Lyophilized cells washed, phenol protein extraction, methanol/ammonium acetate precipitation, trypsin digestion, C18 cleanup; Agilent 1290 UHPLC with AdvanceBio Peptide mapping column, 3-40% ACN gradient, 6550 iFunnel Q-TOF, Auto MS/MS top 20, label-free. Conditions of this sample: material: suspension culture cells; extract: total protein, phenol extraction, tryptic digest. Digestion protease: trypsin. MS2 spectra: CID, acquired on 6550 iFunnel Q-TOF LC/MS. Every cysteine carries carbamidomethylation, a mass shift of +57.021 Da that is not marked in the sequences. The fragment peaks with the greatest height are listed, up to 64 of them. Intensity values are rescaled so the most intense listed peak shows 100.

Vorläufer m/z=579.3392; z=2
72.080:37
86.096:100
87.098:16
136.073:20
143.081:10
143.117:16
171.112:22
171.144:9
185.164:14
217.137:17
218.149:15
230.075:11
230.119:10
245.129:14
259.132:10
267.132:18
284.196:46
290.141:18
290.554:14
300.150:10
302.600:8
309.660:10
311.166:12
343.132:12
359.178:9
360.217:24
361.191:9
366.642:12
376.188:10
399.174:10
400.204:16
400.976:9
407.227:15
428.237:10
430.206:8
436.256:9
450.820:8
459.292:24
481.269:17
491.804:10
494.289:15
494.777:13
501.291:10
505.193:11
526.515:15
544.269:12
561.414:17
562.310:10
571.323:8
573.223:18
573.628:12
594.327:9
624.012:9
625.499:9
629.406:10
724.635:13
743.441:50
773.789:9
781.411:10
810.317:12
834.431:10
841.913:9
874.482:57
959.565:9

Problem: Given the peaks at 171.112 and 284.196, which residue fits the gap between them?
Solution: Observed difference: 113.084. Matching residue: leucine or isoleucine (L/I). Residue mass: 113.084.

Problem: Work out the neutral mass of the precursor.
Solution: The value is 1156.664 Da, the product of (m/z − 1.00728) and 2.

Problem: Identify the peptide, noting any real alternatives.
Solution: GLLMNAVVAAAK
P(correct): 99%

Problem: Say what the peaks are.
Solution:
72.080	V immonium
86.096	L/I immonium
87.098	L/I immonium 13C
143.117	a2
171.112	b2
218.149	y2
284.196	b3
459.292	y5
494.289	y10++
629.406	y7
743.441	y8
874.482	y9

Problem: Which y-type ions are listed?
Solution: y2, y5, y7, y8, y9 and y10.

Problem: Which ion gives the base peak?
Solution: The ion L/I immonium accounts for m/z 86.096: the immonium ion of leucine or isoleucine.